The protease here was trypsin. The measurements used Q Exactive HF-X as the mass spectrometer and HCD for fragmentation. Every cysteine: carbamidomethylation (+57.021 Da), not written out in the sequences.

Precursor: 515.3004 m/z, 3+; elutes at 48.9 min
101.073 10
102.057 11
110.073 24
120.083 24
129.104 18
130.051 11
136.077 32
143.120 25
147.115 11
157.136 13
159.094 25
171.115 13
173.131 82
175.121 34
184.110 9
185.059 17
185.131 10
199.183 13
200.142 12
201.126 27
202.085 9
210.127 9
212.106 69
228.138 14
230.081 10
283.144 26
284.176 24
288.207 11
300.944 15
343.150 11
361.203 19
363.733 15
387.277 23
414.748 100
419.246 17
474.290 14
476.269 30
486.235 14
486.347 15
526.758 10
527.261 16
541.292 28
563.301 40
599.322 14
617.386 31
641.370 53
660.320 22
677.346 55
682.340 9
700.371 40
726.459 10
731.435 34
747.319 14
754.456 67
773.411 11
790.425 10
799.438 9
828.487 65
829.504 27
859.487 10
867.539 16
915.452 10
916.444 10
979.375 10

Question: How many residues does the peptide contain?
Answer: 13 residues.

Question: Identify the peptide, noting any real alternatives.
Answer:
  LLREEILNSGPFR (confidence 0.99)

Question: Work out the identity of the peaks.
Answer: 175.121 y1; 419.246 y3; 210.127 y3++; 476.269 y4; 563.301 y5; 677.346 y6; 790.425 y7; 641.370 b5; 754.456 b6; 867.539 b7; 660.320 y6-NH3; 773.411 y7-NH3; 199.183 a2; 726.459 a6; 102.057 immonium E; 120.083 immonium F